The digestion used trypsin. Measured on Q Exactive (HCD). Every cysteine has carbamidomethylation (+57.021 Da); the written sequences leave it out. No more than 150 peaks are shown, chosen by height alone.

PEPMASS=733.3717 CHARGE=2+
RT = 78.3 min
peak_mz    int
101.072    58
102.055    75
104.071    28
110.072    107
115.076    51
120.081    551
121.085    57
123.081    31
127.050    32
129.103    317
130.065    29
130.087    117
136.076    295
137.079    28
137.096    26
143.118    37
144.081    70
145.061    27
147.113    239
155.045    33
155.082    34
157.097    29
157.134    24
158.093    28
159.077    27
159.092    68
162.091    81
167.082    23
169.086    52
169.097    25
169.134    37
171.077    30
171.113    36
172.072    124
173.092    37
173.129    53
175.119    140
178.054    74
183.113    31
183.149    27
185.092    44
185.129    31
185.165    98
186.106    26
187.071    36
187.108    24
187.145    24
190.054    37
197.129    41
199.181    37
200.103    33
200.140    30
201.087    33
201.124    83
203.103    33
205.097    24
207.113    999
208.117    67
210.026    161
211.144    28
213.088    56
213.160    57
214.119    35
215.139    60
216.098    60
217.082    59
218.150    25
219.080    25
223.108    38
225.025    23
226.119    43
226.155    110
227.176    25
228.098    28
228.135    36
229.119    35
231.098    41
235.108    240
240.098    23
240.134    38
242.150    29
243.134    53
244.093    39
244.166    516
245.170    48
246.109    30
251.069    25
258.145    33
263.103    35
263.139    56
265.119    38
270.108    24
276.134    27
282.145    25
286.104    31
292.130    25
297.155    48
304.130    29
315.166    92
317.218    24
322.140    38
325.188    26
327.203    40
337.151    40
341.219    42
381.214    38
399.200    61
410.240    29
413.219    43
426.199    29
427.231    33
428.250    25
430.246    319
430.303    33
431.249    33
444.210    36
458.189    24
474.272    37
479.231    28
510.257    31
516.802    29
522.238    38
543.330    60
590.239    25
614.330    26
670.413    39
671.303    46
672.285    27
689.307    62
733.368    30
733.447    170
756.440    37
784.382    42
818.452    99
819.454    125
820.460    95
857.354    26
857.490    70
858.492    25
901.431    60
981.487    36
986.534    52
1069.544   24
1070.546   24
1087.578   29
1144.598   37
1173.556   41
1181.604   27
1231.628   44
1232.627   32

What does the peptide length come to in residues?
13 residues in total.

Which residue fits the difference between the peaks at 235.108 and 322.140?
The difference is 87.032, which corresponds to serine (S), residue mass 87.032.

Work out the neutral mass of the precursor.
Applying (m/z − 1.00728) × 2 yields 1464.729 Da.

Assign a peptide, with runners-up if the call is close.
SFSGTETNVIWPK (prob. 99%)

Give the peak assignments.
102.055 immonium E; 120.081 immonium F; 121.085 immonium F M+1; 127.050 int. SG-H2O; 129.103 y1-H2O; 130.087 y1-NH3; 145.061 int. SG; 147.113 y1; 159.077 int. GT; 159.092 immonium W; 185.165 int. VI-CO; 203.103 int. TE-CO; 207.113 a2; 208.117 a2 M+1; 213.088 int. TE-H2O; 213.160 int. VI; 214.119 int. NV; 216.098 int. TN; 226.155 y2-H2O; 228.098 int. SGT-H2O; 231.098 int. TE; 235.108 b2; 244.166 y2; 245.170 y2 M+1; 246.109 int. SGT; 292.130 int. FSG; 297.155 int. TNV-H2O; 304.130 b3-H2O; 315.166 int. TNV; 322.140 b3; 327.203 int. NVI; 413.219 y3-NH3; 428.250 int. TNVI; 430.246 y3; 431.249 y3 M+1; 444.210 int. ETNV; 543.330 y4; 733.368 parent++; 756.440 y6; 857.490 y7; 858.492 y7 M+1; 986.534 y8; 1070.546 y9-NH3; 1087.578 y9; 1144.598 y10; 1231.628 y11; 1232.627 y11 M+1

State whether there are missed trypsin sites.
Count: 0.